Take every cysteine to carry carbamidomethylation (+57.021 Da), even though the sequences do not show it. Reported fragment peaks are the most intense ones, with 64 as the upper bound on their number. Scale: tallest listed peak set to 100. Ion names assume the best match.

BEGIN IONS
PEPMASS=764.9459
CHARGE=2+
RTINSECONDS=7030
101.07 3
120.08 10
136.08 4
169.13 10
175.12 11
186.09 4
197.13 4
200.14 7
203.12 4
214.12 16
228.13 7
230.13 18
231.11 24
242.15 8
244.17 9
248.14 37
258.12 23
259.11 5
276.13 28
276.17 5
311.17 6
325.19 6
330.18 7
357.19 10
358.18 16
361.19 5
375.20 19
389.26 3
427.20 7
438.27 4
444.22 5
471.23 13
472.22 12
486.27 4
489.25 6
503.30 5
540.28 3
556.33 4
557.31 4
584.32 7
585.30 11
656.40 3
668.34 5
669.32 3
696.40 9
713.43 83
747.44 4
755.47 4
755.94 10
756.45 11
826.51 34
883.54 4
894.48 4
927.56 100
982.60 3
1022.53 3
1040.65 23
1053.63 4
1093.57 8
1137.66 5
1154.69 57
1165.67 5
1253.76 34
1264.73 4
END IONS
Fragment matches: y1 +R at 175.12, y2 +T at 276.17, y4 +NL at 503.30, y6 +PI at 713.43, y7 +L at 826.51, y8 +T at 927.56, y9 +I at 1040.65, y10 +N at 1154.69, y11 +V at 1253.76, b2 +QF at 276.13, b3 +V at 375.20, b4 +N at 489.25, y4-NH3 at 486.27, y6-NH3 at 696.40, y10-NH3 at 1137.66, b2-H2O at 258.12, b2-NH3 at 259.11, b3-H2O at 357.19, b3-NH3 at 358.18, b4-H2O at 471.23, b4-NH3 at 472.22, b5-H2O at 584.32, b5-NH3 at 585.30, a1 at 101.07, a2 at 248.14, p-H2O 2+ at 755.94, NI-CO internal at 200.14, VN internal at 214.12, NI internal at 228.13, PIN internal at 325.19, FVN internal at 361.19, LPIN internal at 438.27, immonium F at 120.08, p-H2O 2+ 13C at 756.45
Shortlist:
1. QFVNITLPINLTR	0.99
Modified residues: none | Chemical formula: C70H117N19O19 | Share of listed intensity explained: 78% | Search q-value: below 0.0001 | Protein: Periplasmic protein (HCBAA847_1243, A0AAI8MNH4) | Taxon: Helicobacter cinaedi | Order not shown by the fragments: Q1-F2, P8-I9, N10-L11

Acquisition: The sample was obtained from Helicobacter cinaedi CCUG 18818 = ATCC BAA-847. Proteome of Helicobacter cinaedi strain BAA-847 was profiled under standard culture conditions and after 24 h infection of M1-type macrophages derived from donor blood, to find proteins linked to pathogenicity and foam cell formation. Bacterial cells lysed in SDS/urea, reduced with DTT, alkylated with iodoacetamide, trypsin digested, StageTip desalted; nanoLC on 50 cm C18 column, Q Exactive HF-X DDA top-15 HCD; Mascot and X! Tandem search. Experimental condition: strain: ATCC BAA-847. Digestion of the proteins employed trypsin.